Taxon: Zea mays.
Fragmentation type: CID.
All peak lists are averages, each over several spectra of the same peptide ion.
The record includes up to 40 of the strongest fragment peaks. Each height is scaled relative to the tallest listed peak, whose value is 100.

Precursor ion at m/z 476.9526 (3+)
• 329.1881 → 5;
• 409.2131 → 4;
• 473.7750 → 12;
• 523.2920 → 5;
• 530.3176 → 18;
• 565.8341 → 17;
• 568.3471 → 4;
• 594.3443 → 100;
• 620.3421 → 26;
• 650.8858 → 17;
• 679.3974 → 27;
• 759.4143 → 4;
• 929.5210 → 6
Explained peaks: {"329.19": "y3", "523.29": "y5", "620.34": "y6", "473.78": "y9++", "530.32": "y10++", "565.83": "y11++", "594.34": "y12++", "650.89": "y13++", "679.40": "y14++", "409.21": "y4-NH3", "759.41": "y7-NH3", "929.52": "y9-NH3"}
Best match: AGLGALGIRPPPPGR
Confidence: 0.99
Elemental formula: C64H109N21O16
Monoisotopic mass: 1427.8361 Da
Explained intensity: 98%